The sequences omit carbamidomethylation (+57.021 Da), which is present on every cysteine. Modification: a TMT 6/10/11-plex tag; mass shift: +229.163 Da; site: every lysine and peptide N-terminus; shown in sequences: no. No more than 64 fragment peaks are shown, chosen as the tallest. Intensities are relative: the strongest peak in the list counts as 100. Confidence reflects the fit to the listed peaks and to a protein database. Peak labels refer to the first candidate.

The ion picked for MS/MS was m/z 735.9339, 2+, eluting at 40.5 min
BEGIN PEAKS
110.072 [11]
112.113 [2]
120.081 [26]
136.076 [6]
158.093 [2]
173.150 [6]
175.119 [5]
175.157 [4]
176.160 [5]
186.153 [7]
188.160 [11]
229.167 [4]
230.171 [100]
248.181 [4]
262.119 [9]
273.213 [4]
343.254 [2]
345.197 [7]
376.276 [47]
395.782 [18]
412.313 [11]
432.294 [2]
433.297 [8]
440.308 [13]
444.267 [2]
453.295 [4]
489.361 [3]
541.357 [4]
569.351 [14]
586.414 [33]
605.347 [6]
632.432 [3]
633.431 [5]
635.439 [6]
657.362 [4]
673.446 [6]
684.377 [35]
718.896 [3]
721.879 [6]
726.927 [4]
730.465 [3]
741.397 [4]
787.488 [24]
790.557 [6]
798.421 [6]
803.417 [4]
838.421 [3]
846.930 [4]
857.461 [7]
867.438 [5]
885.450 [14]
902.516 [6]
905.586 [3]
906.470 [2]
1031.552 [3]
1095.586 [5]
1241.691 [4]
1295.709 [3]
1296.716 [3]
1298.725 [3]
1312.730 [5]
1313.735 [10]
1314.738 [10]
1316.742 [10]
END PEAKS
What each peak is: tag ion 230.171, y1 376.276, a2 412.313, b2 440.308, y2 489.361, a3 541.357, b3 569.351, y3 586.414, y4 673.446, b4 684.377, p-H2O(2+) 726.927, y5 730.465, b5 741.397, y6 787.488, b6 798.421, a7 857.461, b7-H2O 867.438, b7 885.450, y7 902.516, y8 1031.552, b9 1095.586
Proposed peptides:
1. PLEDGGSPIK | high
Bond coverage: 8 of 9
Taxon: Mus musculus
Specificity: one end was not made by the enzyme

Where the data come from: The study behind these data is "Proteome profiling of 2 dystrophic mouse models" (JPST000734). Species: Mus musculus. Recorded for this sample: strain: C57BL/6 background; material: tibialis anterior muscle; health: mixed: healthy and Duchenne muscular dystrophy models; time: 16 weeks of age; multiplexed genotypes: wild type, mdx, mdx52 (3 mice each); fraction: IEF fraction 38. The proteins underwent trypsin digestion. Peptides were fragmented with HCD and the spectra were recorded on Q Exactive.